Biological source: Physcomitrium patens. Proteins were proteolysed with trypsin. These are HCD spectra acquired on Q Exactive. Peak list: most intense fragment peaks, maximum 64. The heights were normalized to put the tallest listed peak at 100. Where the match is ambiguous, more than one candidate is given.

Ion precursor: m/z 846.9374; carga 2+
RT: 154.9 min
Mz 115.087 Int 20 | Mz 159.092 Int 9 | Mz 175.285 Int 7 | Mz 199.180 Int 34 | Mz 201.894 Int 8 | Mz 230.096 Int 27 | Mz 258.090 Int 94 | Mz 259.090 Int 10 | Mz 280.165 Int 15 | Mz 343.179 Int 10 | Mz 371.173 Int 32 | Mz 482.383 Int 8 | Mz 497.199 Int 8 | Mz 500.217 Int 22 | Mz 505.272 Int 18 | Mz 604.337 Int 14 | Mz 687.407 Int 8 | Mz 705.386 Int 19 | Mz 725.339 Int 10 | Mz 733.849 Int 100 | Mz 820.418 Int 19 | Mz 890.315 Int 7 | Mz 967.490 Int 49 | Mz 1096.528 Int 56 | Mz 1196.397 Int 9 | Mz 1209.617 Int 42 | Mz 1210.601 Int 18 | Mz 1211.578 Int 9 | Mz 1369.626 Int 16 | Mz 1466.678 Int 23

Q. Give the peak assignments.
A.
y5: 505.272
y6 +V: 604.337
y7 +T: 705.386
y8 +D: 820.418
y9 +F: 967.490
y10 +E: 1096.528
y11 +I: 1209.617
y12 +C[Carbamidomethyl]: 1369.626
y13 +P: 1466.678
y13++: 733.849
y13-NH3++: 725.339
a2: 199.180
int(PC[Carbamidomethyl]-CO): 230.096
int(PC[Carbamidomethyl]): 258.090
int(IPC[Carbamidomethyl]): 371.173
int(PC[Carbamidomethyl]IE): 500.217

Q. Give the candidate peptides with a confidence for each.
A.
* LIPC[Carbamidomethyl]IEFDTVGSVSR | 0.99